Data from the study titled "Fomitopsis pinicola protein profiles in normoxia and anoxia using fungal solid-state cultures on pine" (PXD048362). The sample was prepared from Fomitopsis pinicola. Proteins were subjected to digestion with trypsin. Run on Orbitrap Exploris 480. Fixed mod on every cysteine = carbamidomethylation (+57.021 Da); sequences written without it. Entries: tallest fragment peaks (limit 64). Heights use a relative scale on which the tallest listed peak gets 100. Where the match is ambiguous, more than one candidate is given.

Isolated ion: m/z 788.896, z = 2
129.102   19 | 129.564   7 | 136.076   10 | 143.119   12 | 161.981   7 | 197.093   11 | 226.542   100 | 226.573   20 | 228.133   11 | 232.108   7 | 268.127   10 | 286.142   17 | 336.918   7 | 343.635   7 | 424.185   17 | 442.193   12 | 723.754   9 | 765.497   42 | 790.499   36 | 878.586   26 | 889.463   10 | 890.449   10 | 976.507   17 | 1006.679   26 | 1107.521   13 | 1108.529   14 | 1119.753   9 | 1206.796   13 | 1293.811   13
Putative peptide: GLGLEMSMALAEAGAR (90%)
Modifications: none | Calculated monoisotopic mass: 1575.7749 Da | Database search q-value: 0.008
Fragment matches:
a2	143.119
b3	228.133
y9	889.463
y10	976.507
y11	1107.521
y11+i	1108.529